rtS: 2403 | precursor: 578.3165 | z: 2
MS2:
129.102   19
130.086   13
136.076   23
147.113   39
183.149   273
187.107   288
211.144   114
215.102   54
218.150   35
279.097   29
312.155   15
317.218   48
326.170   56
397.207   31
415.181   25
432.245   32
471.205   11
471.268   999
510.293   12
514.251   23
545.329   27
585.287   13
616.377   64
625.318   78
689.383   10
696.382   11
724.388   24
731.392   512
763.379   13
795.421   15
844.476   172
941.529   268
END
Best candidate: VDPIDALDVAK - confident, 99%
Elemental formula: C51H86N12O18
Monoisotopic mass: 1154.6183 Da
Matched intensity: 94%
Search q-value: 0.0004
Specificity: one end was not made by the enzyme
Peak assignments: 147.11 y1 +K | 218.15 y2 +A | 317.22 y3 +V | 432.25 y4 +D | 545.33 y5 +L | 731.39 y7 +DA | 844.48 y8 +I | 941.53 y9 +P | 471.27 y9 2+ | 215.10 b2 +VD | 312.16 b3 +P | 724.39 b7 | 129.10 y1-H2O | 130.09 y1-NH3 | 187.11 a2 | 696.38 a7 | 183.15 internal PI-CO | 211.14 internal PI | 326.17 internal DPI | 397.21 internal PIDA | 415.18 internal DALD | 510.29 internal PIDAL | 625.32 internal PIDALD

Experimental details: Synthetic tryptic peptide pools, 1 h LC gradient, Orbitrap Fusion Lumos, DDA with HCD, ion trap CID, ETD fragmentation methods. Recorded for this sample: run type: standard; material: synthetic tryptic peptide pool. Precursor fragmentation: HCD. Source: synthetic peptides.